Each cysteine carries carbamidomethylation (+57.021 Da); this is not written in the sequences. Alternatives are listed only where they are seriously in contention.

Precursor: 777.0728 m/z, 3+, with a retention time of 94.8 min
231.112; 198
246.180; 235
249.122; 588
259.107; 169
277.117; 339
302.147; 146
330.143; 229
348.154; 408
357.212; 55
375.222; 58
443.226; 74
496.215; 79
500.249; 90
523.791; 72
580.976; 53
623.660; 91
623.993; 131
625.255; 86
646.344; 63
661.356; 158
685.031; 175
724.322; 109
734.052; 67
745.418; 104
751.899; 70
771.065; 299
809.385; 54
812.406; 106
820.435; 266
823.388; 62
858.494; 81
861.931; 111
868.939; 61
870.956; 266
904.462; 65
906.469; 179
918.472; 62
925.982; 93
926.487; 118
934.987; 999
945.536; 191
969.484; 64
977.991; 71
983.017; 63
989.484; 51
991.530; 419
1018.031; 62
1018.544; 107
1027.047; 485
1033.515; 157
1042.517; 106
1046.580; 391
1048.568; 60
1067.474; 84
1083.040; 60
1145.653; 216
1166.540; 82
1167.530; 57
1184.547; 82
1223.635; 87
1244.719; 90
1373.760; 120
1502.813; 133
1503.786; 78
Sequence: EFALGATHEEVVTSLVRDEVK (prob. 0.99)
Mods: none
Chemical formula: C102H165N27O35
Calculated monoisotopic mass: 2328.1961 Da
Error: +0.2 ppm
Explained intensity: 83%
Cleavages seen: 18 of 20
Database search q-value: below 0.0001
Precursor neutral mass: 2328.197 Da
Annotation:
| m/z | ion |
|---|---|
| 246.180 | y(2) |
| 249.122 | a(2) |
| 259.107 | b(2)-H2O |
| 277.117 | b(2) |
| 330.143 | b(3)-H2O |
| 348.154 | b(3) |
| 357.212 | y(3)-H2O |
| 375.222 | y(3) |
| 443.226 | b(4)-H2O |
| 500.249 | b(5)-H2O |
| 523.791 | y(9)^2+ |
| 646.344 | y(5) |
| 661.356 | y(18)^3+ |
| 685.031 | y(19)^3+ |
| 734.052 | y(20)^3+ |
| 745.418 | y(6) |
| 751.899 | y(13)^2+ |
| 771.065 | parent-H2O^3+ |
| 809.385 | b(8)-H2O |
| 820.435 | y(14)^2+ |
| 858.494 | y(7) |
| 870.956 | y(15)^2+ |
| 906.469 | y(16)^2+ |
| 925.982 | y(17)-H2O^2+ |
| 926.487 | y(17)-H2O^2+ isotope |
| 934.987 | y(17)^2+ |
| 945.536 | y(8) |
| 969.484 | b(18)-NH3^2+ |
| 977.991 | b(18)^2+ |
| 983.017 | y(18)-NH3^2+ |
| 991.530 | y(18)^2+ |
| 1018.031 | y(19)-H2O^2+ |
| 1018.544 | y(19)-NH3^2+ |
| 1027.047 | y(19)^2+ |
| 1033.515 | b(19)-H2O^2+ |
| 1042.517 | b(19)^2+ |
| 1046.580 | y(9) |
| 1067.474 | b(10)-H2O |
| 1083.040 | b(20)-H2O^2+ |
| 1145.653 | y(10) |
| 1166.540 | b(11)-H2O |
| 1184.547 | b(11) |
| 1244.719 | y(11) |
| 1373.760 | y(12) |
| 1502.813 | y(13) |

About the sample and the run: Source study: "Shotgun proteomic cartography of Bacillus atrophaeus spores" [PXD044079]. Biological source: Bacillus atrophaeus ATCC 9372. Shotgun proteomics was used to catalogue the proteome of Bacillus atrophaeus spores, a biological indicator used to test decontamination procedures. Four spore protein samples were analysed. Experimental condition: strain: ATCC 9372; material: spores; extract: SDS-PAGE single band, trypsin digest. Proteins were digested with trypsin. The instrument used was Q Exactive HF.